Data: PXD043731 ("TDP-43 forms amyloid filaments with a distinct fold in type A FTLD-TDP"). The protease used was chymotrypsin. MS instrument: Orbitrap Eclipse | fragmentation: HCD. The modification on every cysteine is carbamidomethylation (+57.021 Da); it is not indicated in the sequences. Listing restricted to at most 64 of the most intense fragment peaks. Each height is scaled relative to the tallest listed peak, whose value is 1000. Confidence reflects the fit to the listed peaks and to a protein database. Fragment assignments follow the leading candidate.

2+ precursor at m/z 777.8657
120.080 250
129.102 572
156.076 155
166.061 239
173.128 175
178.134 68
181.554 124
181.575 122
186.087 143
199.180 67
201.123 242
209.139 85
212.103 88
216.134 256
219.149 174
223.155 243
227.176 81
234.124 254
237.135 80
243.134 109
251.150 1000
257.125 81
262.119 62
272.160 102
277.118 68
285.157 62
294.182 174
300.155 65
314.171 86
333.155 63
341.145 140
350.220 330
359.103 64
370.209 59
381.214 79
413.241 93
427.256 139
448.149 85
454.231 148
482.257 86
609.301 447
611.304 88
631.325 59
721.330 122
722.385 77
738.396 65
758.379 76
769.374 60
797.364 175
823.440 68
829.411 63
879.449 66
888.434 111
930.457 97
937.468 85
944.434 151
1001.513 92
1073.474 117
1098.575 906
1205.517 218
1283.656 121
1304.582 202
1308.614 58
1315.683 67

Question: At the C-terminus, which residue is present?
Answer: F, phenylalanine.

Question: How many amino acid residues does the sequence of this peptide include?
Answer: Its length is 13 residues.

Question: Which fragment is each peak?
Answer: 294.182: y2 +KF, 381.214: y3 +S, 482.257: y4 +T, 611.304: y5 +E, 758.379: y6 +F, 829.411: y7 +A, 930.457: y8 +T, 1205.517: y10 +CD, 1304.582: y11 +V, 721.330: y12++ +H, 251.150: b2 +LH, 350.220: b3 +V, 797.364: b7, 944.434: b8 +F, 1073.474: b9 +E, 223.155: a2, 448.149: int(CDTA), 120.080: imm(F)

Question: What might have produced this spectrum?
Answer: LHVCDTAFETSKF
Certainty: high, 99%

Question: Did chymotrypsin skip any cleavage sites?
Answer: Missed cleavage count: 2; located after L1 and F8.